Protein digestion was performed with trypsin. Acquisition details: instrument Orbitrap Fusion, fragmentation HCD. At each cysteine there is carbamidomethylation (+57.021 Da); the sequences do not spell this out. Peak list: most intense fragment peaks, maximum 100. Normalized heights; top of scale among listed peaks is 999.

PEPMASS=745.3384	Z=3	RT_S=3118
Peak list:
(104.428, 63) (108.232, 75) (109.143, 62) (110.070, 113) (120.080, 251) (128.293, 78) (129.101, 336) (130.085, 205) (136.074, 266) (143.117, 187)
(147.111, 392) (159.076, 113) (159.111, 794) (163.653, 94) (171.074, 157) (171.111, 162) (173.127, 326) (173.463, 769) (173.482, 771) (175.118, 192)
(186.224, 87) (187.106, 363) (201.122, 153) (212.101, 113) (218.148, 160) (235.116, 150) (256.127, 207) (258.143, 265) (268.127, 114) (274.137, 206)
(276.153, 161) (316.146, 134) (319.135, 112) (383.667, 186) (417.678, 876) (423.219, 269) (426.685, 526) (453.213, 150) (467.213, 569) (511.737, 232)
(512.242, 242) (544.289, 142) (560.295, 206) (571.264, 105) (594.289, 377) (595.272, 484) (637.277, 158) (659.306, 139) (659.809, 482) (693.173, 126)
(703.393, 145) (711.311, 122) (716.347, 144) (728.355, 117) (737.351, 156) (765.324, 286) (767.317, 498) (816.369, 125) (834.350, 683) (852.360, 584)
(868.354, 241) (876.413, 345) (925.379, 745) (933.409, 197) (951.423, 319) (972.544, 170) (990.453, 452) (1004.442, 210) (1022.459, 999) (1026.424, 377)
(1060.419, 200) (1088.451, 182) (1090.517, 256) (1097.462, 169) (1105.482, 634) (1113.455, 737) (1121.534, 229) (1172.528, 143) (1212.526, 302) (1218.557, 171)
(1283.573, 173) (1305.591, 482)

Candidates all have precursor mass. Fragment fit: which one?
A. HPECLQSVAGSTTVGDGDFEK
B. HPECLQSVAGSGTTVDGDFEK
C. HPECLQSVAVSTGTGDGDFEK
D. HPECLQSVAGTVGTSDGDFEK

The answer is C. Number of matched b and y ions: 16 for A, 15 for B, 21 for C and 15 for D.

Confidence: 99%
Annotated peaks:
110.070  imm. H
120.080  imm. F
129.101  y1-H2O
130.085  y1-NH3
143.117  int(VA-CO)
147.111  y1
159.076  int(TG)
159.111  int(SV-CO)
171.111  int(VA)
187.106  int(SV)
235.116  b2
258.143  y2-H2O
276.153  y2
319.135  b5^2+
417.678  b7-H2O^2+
423.219  y3
426.685  b7^2+
467.213  b8-H2O^2+
511.737  b9^2+
512.242  b9^2+ isotope
595.272  y5
637.277  b5
765.324  b6
767.317  y7
834.350  b7-H2O
852.360  b7
868.354  y8
925.379  y9
933.409  b8-H2O
951.423  b8
1004.442  b9-H2O
1022.459  b9
1026.424  y10
1113.455  y11
1121.534  b10
1212.526  y12
1283.573  y13